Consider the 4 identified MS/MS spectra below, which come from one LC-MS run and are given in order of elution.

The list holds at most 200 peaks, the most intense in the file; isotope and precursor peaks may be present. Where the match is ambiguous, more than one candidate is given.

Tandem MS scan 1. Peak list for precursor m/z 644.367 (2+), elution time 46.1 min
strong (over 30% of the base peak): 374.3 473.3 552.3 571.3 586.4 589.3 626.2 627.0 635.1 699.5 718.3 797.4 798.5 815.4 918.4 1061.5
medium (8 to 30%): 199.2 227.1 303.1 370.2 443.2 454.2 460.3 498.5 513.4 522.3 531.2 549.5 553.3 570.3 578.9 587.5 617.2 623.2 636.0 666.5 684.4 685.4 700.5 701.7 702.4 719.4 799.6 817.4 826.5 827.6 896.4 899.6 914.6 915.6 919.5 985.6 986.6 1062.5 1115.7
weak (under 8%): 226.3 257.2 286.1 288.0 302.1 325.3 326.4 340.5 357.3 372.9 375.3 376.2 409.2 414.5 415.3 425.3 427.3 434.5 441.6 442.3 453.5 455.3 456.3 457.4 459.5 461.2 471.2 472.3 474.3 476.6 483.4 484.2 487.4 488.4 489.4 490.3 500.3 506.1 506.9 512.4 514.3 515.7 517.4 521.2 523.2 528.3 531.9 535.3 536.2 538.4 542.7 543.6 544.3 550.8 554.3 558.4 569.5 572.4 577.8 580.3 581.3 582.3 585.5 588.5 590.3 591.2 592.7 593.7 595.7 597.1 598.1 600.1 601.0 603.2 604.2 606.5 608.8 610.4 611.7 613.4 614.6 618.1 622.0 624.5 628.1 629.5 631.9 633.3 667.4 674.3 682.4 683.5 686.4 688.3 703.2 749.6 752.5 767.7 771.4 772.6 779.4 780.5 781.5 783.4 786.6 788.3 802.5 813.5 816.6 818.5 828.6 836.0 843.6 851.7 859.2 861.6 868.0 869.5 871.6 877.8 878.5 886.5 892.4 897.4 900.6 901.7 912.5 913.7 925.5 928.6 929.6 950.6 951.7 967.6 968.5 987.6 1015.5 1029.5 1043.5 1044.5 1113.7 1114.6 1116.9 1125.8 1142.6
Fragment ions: 303.1 y2+ +QR | 374.3 y3+ +A | 473.3 y4+ +V | 586.4 y5+ +I | 699.5 y6+ +L | 798.5 y7+ +V | 899.6 y8+ +T | 986.6 y9+ +S | 1115.7 y10+ +E | 302.1 b3+ +TAE | 490.3 b5+ +ST | 589.3 b6+ +V | 702.4 b7+ +L | 815.4 b8+ +I | 914.6 b9+ +V | 985.6 b10+ +A | 1113.7 b11+ +Q | 571.3 b6-H2O+ | 684.4 b7-H2O+ | 797.4 b8-H2O+ | 967.6 b10-H2O+ | 635.1 prec-H2O++ | 375.3 y3+ M+1 | 474.3 y4+ M+1 | 572.4 b6-H2O+ M+1 | 587.5 y5+ M+1 | 590.3 b6+ M+1 | 685.4 b7-H2O+ M+1 | 700.5 y6+ M+1 | 799.6 y7+ M+1 | 816.6 b8+ M+1 | 900.6 y8+ M+1 | 915.6 b9+ M+1 | 987.6 y9+ M+1 | 1114.6 b11+ M+1 | 1116.9 y10+ M+1
Candidate peptides:
1. TAESTVLIVAQR (prob. 0.99)
PTMs: none | Formula: C55H98N16O19 | Intensity explained: 43% | Backbone bonds with an ion: 10 of 11 | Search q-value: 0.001

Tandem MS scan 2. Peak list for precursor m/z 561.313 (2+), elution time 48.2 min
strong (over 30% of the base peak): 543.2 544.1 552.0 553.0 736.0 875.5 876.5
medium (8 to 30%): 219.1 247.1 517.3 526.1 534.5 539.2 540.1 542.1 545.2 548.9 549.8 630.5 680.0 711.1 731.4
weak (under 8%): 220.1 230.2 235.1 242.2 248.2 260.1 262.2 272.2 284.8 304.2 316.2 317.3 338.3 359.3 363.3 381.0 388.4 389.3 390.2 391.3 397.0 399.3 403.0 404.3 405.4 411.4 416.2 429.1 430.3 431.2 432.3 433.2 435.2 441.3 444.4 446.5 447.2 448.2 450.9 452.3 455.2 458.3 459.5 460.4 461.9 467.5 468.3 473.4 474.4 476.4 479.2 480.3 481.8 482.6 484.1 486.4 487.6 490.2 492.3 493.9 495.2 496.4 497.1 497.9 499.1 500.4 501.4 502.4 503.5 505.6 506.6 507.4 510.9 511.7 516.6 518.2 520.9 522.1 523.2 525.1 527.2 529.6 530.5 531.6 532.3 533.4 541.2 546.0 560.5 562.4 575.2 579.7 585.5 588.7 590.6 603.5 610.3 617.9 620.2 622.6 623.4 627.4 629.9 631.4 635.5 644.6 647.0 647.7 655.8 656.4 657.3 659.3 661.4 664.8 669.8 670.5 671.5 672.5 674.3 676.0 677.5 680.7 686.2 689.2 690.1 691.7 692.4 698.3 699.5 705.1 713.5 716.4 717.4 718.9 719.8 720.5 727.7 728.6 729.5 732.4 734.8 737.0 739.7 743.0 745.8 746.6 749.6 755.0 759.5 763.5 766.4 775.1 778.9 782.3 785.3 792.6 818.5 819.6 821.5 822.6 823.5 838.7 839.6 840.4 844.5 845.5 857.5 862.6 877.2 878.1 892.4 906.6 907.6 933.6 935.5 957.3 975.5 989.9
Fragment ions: 517.3 y4+ | 630.5 y5+ +L | 731.4 y6+ +T | 818.5 y7+ +S | 875.5 y8+ +G | 247.1 b2+ +FV | 304.2 b3+ +G | 492.3 b5+ +ST | 219.1 a2+ | 552.0 prec-H2O++ | 518.2 y4+ M+1 | 631.4 y5+ M+1 | 732.4 y6+ M+1 | 819.6 y7+ M+1 | 876.5 y8+ M+1
Candidate peptides:
1. FVGSTLEQLK (prob. 0.99)
PTMs: none | Formula: C51H84N12O16 | Intensity explained: 26% | Backbone bonds with an ion: 5 of 9 | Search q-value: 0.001 | From protein: Glycine--tRNA ligase beta subunit (glyS, Q182B8) | Species: Clostridioides difficile

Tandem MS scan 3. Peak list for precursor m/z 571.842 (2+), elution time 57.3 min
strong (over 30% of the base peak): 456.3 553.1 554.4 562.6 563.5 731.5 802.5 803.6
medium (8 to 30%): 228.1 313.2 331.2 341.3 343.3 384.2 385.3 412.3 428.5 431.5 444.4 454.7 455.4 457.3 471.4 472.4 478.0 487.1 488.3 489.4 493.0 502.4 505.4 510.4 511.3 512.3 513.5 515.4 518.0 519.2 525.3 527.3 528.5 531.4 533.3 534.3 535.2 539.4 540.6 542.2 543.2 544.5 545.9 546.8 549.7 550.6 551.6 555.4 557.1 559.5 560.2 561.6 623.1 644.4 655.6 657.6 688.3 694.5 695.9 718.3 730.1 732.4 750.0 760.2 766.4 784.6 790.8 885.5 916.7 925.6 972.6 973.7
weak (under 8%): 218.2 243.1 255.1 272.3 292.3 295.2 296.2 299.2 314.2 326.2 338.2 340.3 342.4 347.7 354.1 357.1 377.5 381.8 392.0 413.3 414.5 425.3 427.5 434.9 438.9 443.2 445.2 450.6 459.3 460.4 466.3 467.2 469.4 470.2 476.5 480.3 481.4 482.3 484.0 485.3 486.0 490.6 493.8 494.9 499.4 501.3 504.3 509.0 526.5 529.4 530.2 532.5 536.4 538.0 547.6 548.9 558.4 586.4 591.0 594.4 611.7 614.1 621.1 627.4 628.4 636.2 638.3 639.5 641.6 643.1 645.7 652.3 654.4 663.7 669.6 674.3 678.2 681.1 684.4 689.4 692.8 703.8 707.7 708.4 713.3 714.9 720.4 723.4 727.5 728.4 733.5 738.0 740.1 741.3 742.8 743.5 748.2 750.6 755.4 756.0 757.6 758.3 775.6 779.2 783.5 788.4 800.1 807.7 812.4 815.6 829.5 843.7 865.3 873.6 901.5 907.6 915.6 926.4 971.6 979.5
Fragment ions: 218.2 y2+ +AK | 331.2 y3+ +L | 444.4 y4+ +I | 644.4 y6+ +AE | 731.5 y7+ +S | 802.5 y8+ +A | 915.6 y9+ +L | 972.6 y10+ +G | 228.1 b3+ +GIG | 341.3 b4+ +L | 412.3 b5+ +A | 925.6 b10+ | 313.2 a4+ or y3-H2O+ | 562.6 prec-H2O++ | 413.3 b5+ M+1 | 445.2 y4+ M+1 | 732.4 y7+ M+1 | 803.6 y8+ M+1 | 926.4 b10+ M+1 | 973.7 y10+ M+1
Candidate peptides:
1. GIGLASAEILAK (prob. 0.99)
PTMs: none | Formula: C51H91N13O16 | Intensity explained: 22% | Backbone bonds with an ion: 8 of 11 | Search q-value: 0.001

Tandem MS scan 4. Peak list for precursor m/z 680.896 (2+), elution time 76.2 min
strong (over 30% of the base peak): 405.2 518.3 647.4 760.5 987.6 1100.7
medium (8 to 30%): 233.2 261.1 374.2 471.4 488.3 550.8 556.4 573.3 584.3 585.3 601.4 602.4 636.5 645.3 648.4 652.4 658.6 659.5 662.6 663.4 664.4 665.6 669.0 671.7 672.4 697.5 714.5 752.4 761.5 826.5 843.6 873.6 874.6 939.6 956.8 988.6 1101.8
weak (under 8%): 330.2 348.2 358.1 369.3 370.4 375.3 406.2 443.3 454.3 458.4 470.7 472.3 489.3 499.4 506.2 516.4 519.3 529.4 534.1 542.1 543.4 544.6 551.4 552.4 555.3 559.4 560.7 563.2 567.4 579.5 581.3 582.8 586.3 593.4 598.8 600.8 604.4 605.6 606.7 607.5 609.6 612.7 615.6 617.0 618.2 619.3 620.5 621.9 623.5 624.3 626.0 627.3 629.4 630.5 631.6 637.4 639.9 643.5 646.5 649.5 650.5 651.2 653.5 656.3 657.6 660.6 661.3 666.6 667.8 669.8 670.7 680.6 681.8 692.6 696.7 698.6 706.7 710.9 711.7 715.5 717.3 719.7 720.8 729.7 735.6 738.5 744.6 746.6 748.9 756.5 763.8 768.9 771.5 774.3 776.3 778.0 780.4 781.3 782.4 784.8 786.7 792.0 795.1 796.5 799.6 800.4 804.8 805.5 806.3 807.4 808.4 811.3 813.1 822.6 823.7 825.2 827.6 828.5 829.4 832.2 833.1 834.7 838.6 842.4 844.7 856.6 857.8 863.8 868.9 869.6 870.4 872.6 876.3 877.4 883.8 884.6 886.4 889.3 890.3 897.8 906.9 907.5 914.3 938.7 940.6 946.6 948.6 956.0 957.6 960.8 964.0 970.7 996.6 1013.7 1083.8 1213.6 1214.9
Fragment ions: 348.2 y4+ | 405.2 y5+ +G | 518.3 y6+ +L | 647.4 y7+ +E | 760.5 y8+ +I | 873.6 y9+ +L | 987.6 y10+ +N | 1100.7 y11+ +L | 550.8 y11++ | 261.1 b2+ +FL | 374.2 b3+ +L | 488.3 b4+ +N | 601.4 b5+ +L | 714.5 b6+ +I | 843.6 b7+ +E | 1013.7 b9+ +LG | 471.4 b4-NH3+ | 697.5 b6-NH3+ | 826.5 b7-NH3+ | 939.6 b8-NH3+ | 996.6 b9-NH3+ | 233.2 a2+ | 406.2 y5+ M+1 | 489.3 b4+ M+1 | 519.3 y6+ M+1 | 602.4 b5+ M+1 | 648.4 y7+ M+1 | 715.5 b6+ M+1 | 761.5 y8+ M+1 | 827.6 b7-NH3+ M+1 | 844.7 b7+ M+1 | 874.6 y9+ M+1 | 940.6 b8-NH3+ M+1 | 988.6 y10+ M+1 | 1101.8 y11+ M+1
Candidate peptides:
1. FLLNLIELGGGSK (prob. 0.99)
PTMs: none | Formula: C63H105N15O18 | Intensity explained: 45% | Backbone bonds with an ion: 8 of 12 | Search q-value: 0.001

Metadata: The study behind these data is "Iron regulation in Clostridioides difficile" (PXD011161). The sample derives from Clostridioides difficile 050-P50-2011. The study examines how Clostridioides difficile adapts to iron limitation and what role the ferric uptake regulator Fur plays, using transcriptomics, proteomics and metabolomics. Wild type and a fur mutant were grown in minimal medium with low (0.2 µM) or high (15 µM) iron and harvested in exponential phase. The sample: material: cells (cytoplasmic proteome); genotype: wild type; treatment: low iron; dose: 0.2 µM iron; time: exponential growth phase; medium: Clostridium difficile minimal medium (CDMM). Digestion: trypsin. Instrument: LTQ Orbitrap Elite (fragmentation by CID). Low-resolution MS/MS; allow 0.5 m/z on fragment masses.